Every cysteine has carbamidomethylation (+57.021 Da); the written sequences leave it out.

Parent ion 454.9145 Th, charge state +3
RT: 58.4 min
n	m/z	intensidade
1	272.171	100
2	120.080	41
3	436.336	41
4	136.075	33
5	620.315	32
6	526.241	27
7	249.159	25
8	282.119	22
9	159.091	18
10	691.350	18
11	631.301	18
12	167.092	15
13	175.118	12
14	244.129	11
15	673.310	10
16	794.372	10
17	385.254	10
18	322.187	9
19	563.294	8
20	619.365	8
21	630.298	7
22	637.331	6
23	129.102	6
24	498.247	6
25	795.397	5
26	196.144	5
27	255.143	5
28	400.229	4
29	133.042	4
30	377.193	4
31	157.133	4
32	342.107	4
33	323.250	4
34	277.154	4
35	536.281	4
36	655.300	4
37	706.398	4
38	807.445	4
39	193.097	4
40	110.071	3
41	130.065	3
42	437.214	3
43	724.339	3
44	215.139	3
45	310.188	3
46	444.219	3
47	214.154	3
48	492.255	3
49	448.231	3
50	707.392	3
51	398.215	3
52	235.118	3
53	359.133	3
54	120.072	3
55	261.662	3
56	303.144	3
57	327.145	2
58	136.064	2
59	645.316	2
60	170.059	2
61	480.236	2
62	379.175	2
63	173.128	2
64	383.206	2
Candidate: QLAGWTSPHPLR
Chance of being right: 75%
Other contenders: QLAGWTSPHLPR, 15%
Neutral mass: 1361.722 Da
Annotation, assuming the first: y1 175.118 | y3 385.254 | y4^2+ 261.662 | y5 619.365 | y5^2+ 310.188 | y6 706.398 | y7 807.445 | a2 214.154 | imm. H 110.071 | imm. W 159.091

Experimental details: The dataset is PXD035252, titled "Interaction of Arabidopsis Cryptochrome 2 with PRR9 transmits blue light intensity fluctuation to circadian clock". This sample is of Arabidopsis thaliana origin. The study asks how blue light intensity reaches the Arabidopsis circadian clock, showing that CRY2 binds the clock protein PRR9 and limits its phosphorylation. Immunoprecipitation-mass spectrometry of PRR9-GFP from blue-light-exposed transgenic seedlings, in biological replicates, was used to map in vivo PRR9 phosphorylation sites. Recorded for this sample: genotype: PRR9:PRR9-GFP transgenic; material: seedlings; treatment: blue light 40 µmol m-2 s-1; time: 5 h blue light from ZT0 (ZT5); medium: MS medium with 3% sucrose; extract: GFP-Trap immunoprecipitation of PRR9-GFP, on-bead trypsin digest. Digestion protease: trypsin. Acquisition: HCD on Orbitrap Fusion Lumos.